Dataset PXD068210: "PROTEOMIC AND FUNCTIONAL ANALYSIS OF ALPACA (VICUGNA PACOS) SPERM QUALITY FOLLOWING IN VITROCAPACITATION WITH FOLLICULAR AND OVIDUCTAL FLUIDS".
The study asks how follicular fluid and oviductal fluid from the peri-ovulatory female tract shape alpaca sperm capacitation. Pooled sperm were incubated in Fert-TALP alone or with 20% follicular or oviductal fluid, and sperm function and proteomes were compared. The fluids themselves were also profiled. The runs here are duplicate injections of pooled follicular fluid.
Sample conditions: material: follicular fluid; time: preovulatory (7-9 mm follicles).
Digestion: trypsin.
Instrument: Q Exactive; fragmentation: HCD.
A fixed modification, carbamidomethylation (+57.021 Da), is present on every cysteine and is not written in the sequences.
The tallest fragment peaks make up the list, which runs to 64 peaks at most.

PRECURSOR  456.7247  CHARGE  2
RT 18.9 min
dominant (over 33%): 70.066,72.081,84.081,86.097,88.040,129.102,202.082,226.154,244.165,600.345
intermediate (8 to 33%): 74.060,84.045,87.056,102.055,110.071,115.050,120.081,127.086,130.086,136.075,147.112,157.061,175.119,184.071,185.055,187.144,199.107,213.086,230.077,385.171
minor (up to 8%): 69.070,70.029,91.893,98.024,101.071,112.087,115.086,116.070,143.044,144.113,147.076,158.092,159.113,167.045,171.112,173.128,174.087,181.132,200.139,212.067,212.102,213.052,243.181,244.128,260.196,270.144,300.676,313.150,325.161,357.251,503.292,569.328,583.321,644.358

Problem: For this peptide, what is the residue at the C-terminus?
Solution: Lysine, K.

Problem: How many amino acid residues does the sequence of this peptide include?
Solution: Length: 8 residues.

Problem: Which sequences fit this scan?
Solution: NDNPDLPK
Estimated confidence: 0.95

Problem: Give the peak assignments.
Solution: {"imm(L/I)": 86.097, "imm(P)": 70.066, "a2": 202.082, "imm(K-NH3)": 84.081, "y2-H2O": 226.154, "imm(D)": 88.040, "y1-H2O": 129.102, "y2": 244.165, "a1": 87.056, "y1": 147.112, "b2": 230.077, "y1-NH3": 130.086, "y5": 569.328, "b2-NH3": 213.052, "y3": 357.251, "b2-H2O": 212.067}

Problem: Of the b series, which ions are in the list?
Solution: b2.

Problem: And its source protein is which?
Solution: Albumin (ALB, A0A6I9IHM8), residues 131 to 138.